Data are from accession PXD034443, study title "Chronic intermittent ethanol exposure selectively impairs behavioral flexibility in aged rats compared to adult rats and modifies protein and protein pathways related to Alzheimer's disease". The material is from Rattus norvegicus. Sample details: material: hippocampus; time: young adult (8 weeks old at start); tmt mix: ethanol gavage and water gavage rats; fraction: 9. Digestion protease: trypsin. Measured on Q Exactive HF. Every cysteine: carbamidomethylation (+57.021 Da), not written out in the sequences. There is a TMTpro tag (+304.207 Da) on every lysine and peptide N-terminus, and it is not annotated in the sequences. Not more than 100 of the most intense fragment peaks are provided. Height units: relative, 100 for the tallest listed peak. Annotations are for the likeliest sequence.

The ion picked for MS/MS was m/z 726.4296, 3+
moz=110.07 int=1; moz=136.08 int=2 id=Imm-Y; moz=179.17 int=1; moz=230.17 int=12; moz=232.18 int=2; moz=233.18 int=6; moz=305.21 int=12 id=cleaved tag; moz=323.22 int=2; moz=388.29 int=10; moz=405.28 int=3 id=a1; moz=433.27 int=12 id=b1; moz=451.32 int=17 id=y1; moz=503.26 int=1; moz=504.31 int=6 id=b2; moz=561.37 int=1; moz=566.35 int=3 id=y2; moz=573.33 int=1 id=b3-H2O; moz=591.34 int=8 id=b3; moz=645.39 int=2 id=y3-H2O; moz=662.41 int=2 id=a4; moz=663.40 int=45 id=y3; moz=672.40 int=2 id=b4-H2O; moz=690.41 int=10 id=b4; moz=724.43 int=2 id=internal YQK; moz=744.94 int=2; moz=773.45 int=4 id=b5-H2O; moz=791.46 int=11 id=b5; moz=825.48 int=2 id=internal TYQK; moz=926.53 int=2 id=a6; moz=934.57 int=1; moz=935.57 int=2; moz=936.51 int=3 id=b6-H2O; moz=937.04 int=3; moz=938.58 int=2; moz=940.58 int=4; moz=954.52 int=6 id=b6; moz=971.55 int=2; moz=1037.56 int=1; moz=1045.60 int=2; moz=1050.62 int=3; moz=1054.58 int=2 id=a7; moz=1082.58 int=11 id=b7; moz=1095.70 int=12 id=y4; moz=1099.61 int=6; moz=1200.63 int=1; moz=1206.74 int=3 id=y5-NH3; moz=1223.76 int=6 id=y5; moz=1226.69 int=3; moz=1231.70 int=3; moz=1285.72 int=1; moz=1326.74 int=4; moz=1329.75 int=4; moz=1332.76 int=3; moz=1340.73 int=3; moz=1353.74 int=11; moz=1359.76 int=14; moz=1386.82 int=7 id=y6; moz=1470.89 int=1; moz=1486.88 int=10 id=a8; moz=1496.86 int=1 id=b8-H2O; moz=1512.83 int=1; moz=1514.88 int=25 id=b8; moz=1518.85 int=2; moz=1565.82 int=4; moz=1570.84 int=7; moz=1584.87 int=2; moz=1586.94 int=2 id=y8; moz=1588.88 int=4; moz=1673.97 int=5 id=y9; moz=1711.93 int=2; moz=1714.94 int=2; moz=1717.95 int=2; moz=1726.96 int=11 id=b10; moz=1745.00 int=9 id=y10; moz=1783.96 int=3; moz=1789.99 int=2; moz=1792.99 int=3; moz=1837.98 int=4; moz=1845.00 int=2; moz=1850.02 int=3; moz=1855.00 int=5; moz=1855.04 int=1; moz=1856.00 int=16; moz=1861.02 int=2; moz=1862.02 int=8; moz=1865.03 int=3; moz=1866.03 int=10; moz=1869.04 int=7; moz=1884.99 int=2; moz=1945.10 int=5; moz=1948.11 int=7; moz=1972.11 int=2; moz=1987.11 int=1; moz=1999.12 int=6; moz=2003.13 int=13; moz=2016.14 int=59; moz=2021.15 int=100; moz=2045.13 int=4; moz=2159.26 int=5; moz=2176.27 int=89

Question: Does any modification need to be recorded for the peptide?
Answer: No.

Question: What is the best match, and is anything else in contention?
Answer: QASVTYQKPDK
Estimated confidence: 99%

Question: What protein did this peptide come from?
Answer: Syndecan-3 (Sdc3, P33671), residues 426 to 436.

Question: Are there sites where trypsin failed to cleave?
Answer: Zero missed sites.

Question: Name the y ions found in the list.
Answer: y1, y2, y3, y4, y5, y6, y8, y9 and y10.